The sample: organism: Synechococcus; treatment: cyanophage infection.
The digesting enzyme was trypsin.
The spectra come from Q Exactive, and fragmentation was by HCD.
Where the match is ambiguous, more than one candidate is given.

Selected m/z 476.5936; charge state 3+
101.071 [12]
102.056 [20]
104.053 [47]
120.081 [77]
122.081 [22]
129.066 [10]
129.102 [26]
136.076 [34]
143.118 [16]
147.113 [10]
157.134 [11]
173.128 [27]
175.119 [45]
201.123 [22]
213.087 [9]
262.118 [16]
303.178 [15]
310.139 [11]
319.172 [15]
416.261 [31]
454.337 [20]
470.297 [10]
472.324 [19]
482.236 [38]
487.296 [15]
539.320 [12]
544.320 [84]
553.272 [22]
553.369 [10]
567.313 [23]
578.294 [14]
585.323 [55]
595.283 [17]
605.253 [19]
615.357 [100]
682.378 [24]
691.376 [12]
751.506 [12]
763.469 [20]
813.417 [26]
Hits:
1) KDLLDPMAGALQR (99%)
Modified residues: none
Chemical formula: C61H106N18O19S
Calculated monoisotopic mass: 1426.7602 Da
Error: -0.9 ppm
Bonds covered: 9 of 12
Neutral mass: 1426.759 Da
Annotated peaks: y6 at 615.36, y5 at 544.32, b5 at 585.32, imm M at 104.05, y1 at 175.12, y3 at 416.26, b7 at 813.42, b6 at 682.38, b5-H2O at 567.31, y2 at 303.18, y4 at 487.30, imm Q at 101.07, b4 at 470.30, internal AG at 129.07, internal DP at 213.09